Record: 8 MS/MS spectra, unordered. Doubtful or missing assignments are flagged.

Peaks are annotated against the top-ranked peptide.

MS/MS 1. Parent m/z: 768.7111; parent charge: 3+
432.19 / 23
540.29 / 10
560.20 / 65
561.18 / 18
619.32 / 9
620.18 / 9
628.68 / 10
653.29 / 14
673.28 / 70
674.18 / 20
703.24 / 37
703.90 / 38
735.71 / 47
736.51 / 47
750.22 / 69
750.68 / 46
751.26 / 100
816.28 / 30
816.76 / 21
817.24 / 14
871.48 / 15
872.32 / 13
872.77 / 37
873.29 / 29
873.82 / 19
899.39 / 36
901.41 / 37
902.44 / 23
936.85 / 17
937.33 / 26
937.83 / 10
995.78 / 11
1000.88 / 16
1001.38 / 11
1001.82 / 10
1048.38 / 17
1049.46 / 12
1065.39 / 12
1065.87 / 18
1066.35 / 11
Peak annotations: y14++ 816.28, y15++ 873.29, y16++ 937.33, b6+ 673.28, b18++ 1001.38, b19++ 1065.87, b16-H2O++ 871.48, b6+ 13C 674.18
Rank 1: QSTNQNQNGTHQPQPVKNQR (0.90)

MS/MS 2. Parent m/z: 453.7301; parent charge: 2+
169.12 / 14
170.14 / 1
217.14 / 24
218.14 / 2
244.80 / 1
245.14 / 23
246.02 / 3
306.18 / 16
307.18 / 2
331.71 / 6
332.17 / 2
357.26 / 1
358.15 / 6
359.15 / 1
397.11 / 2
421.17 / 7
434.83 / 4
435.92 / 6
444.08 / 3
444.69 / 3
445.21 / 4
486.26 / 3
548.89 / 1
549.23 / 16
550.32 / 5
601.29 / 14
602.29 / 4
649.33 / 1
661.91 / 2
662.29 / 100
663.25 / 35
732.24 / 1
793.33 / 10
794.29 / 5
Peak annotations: y2+ 306.18, y3+ 421.17, y4+ 549.23, y5+ 662.29, y5++ 331.71, y6+ 793.33, y6++ 397.11, b2+ 245.14, b3+ 358.15, b4+ 486.26, b5+ 601.29, a2+ 217.14, p-H2O++ 444.69, b3+ 13C 359.15, y4+ 13C 550.32, b5+ 13C 602.29, y5+ 13C 663.25, y6+ 13C 794.29
Rank 1: IMLQDMR (0.99)

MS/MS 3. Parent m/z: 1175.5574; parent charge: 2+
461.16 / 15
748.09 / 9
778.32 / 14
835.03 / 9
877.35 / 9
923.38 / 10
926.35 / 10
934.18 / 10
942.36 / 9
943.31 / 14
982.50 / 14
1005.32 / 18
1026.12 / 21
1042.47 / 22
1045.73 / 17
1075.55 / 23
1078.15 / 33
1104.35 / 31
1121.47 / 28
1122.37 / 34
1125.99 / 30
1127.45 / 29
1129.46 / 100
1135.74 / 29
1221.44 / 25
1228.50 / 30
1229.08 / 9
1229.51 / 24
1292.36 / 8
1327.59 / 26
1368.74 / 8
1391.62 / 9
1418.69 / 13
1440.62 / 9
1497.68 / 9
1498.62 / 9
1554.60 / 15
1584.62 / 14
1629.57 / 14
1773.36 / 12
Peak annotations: y4+ 461.16, y7+ 778.32, y9+ 1042.47, y10+ 1129.46, y11+ 1228.50, y12+ 1327.59, y13+ 1440.62, y14+ 1497.68, y15+ 1584.62, y19++ 1045.73, b10+ 1122.37, b11+ 1221.44, y8-H2O+ 923.38, b6-H2O+ 748.09, b9-H2O+ 1005.32, b10-H2O+ 1104.35, b13-H2O+ 1391.62, b14-H2O+ 1554.60, y14+ 13C 1498.62
Rank 1: EMFQTESGLVVSTYSMVANTR (0.99)

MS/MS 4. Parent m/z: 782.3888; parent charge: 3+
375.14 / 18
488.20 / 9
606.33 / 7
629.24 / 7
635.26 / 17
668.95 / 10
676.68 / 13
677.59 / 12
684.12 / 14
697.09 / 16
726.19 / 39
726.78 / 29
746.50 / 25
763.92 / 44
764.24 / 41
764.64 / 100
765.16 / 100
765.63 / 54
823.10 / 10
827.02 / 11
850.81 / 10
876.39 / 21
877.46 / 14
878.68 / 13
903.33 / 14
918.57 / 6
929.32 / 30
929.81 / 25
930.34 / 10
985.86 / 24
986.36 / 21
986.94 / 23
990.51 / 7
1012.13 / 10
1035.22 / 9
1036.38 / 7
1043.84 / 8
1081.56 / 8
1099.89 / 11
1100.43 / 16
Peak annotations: y3+ 375.14, y4+ 488.20, y5+ 635.26, y7+ 876.39, b6+ 606.33, b18++ 929.32, b19++ 985.86, b20++ 1043.84, b21++ 1100.43, b14-H2O++ 676.68, b15-H2O++ 726.19, y7+ 13C 877.46
Rank 1: FLGNSSAAMMDGSTVLQFLDIK (0.90)

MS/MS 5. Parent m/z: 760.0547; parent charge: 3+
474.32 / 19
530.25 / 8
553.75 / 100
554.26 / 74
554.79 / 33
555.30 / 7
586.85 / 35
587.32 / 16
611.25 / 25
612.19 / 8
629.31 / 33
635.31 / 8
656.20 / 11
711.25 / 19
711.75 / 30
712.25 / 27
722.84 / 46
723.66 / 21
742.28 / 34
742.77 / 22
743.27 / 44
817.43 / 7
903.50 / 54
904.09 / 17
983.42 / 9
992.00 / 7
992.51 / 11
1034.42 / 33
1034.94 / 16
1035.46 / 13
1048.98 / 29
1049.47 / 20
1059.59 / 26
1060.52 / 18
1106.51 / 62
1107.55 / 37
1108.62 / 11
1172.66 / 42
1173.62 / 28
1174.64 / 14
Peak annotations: y9+ 1106.51, y9++ 553.75, b7+ 817.43, b10+ 1059.59, b10++ 530.25, b11+ 1172.66, b11++ 586.85, b12++ 635.31, y8-NH3+ 992.51, b10+ 13C 1060.52, y9+ 13C 1107.55, b11+ 13C 1173.62
Rank 1: VFQETVINAGLPPSEFWSTR (0.60); else something else (0.40)

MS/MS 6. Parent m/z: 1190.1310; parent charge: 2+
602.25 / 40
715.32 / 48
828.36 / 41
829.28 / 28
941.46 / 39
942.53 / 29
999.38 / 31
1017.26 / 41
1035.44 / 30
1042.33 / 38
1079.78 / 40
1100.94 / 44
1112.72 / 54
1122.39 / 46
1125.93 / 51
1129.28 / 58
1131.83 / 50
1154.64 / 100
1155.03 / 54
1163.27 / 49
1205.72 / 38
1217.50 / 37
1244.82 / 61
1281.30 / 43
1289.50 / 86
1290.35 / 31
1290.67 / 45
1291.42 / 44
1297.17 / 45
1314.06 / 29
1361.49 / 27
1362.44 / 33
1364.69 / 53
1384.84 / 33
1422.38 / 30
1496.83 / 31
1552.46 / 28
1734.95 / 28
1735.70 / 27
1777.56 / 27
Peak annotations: y5+ 602.25, y6+ 715.32, y7+ 828.36, y8+ 941.46, y10+ 1217.50, y11+ 1364.69, y14+ 1734.95, y7+ 13C 829.28, y8+ 13C 942.53
Rank 1: NSSNEIEQIFLYLLLNDVVR (0.90)

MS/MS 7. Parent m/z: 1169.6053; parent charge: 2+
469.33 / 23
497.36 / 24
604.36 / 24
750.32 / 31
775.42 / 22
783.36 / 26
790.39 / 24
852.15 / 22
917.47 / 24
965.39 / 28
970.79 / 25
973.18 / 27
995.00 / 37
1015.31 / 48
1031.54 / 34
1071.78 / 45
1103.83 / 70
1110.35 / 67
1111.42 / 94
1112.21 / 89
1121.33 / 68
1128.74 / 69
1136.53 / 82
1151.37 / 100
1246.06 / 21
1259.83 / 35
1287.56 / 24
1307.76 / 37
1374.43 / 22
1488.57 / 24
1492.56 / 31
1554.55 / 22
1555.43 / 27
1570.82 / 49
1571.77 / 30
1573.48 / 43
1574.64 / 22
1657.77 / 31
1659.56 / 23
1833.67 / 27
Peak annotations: y7+ 775.42, y9+ 917.47, y10+ 1031.54, y15+ 1570.82, y16+ 1657.77, b4+ 497.36, b12+ 1307.76, b14+ 1492.56, b7-H2O+ 750.32, a4+ 469.33, y15+ 13C 1571.77
Rank 1: (-17.03)-QTFHALSPTDLINAANNVTLSK (0.90)

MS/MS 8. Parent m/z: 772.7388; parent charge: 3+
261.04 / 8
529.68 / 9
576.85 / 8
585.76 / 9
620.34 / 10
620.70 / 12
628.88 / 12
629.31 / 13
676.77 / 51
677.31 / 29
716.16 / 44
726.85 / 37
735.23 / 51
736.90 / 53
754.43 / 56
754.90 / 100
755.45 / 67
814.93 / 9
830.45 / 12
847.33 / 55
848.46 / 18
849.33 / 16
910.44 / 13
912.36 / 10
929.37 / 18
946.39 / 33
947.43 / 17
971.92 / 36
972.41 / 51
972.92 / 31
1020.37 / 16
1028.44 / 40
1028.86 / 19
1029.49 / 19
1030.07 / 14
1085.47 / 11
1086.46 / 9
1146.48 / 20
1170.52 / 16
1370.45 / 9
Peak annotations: y2+ 261.04, y6+ 716.16, y7+ 847.33, y8+ 946.39, y10+ 1146.48, y14++ 814.93, b8+ 929.37, b10+ 1170.52, b10++ 585.76, b11++ 629.31, b13++ 735.23, b17++ 972.41, b18++ 1028.44, b19++ 1085.47, b8-NH3+ 912.36, b10-H2O++ 576.85, b11-H2O++ 620.34, b12-H2O++ 676.77, y7+ 13C 848.46, y8+ 13C 947.43
Rank 1: VSNQQMLQQLSLVMDNLINK (0.90)

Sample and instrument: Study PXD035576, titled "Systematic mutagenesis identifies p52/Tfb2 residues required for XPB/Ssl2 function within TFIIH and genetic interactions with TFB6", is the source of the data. Derived from Saccharomyces cerevisiae. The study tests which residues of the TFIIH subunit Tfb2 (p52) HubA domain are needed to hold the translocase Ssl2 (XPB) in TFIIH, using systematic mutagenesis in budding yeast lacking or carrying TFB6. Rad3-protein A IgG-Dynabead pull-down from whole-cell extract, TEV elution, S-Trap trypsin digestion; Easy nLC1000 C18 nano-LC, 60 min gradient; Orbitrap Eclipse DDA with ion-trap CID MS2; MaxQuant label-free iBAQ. Enzymatic digestion was performed using trypsin. The mass spectrometer used for acquisition was Orbitrap Eclipse. The fragment scans are low resolution (about ±0.5 m/z).